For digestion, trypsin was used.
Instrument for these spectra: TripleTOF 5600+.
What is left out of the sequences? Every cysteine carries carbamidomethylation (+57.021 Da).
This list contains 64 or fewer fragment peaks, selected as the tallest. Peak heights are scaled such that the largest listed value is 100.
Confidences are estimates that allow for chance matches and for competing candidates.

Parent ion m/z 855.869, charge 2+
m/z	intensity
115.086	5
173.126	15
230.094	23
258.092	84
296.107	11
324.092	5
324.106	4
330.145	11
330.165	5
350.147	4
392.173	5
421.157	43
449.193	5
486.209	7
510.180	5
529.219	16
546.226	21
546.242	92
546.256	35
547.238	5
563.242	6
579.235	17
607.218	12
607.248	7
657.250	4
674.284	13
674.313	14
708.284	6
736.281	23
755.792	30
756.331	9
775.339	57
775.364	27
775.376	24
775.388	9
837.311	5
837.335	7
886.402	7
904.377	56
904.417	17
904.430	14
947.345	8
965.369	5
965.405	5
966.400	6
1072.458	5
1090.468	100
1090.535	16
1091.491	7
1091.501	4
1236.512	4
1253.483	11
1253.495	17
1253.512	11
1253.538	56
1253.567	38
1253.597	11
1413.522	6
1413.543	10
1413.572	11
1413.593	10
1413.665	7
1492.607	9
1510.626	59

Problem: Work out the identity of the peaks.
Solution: y(3) = 392.173, y(4) = 449.193, y(5) = 546.242, y(6) = 674.313, y(7) = 775.339, y(8) = 904.377, y(9) = 1090.468, y(10) = 1253.538, y(11) = 1413.572, y(12) = 1510.626, y(5)-17 = 529.219, y(9)-18 = 1072.458, y(10)-17 = 1236.512, y(12)-18 = 1492.607, a(2) = 173.126, int. PC-28 = 230.094, int. PC = 258.092, int. PCY = 421.157, int. CYW = 510.180, int. PCYWE = 736.281

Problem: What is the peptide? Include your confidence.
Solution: SIPCYWETQPGGCR
Est. probability: 99%

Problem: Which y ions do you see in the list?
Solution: y3, y4, y5, y6, y7, y8, y9, y10, y11 and y12.

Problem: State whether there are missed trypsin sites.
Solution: Zero missed sites.